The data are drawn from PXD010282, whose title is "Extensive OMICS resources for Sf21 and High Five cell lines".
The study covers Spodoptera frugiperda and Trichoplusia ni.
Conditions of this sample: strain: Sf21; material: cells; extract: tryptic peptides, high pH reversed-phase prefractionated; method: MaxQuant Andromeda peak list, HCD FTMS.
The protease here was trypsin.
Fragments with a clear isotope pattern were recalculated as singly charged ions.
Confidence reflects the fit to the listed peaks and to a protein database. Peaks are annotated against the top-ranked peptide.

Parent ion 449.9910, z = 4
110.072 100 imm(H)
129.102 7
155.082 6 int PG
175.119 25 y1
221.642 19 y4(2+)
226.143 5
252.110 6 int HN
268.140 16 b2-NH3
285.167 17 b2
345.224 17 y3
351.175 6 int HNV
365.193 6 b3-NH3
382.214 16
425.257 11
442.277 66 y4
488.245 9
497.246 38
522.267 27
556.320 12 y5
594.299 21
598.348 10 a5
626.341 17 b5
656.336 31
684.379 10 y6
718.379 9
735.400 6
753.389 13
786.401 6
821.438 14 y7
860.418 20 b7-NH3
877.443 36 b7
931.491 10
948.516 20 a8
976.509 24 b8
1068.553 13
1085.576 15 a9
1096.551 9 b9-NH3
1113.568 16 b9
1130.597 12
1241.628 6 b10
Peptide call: QRPPFHNVHQNPGLR, high, 99%
PTMs: none
Calculated mass: 1795.9343 Da
Intensity explained: 68%
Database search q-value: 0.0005
Measured neutral mass: 1795.935 Da
Stretches of unproven order: Q1-R2, P3-F5, H6-N7, G13-L14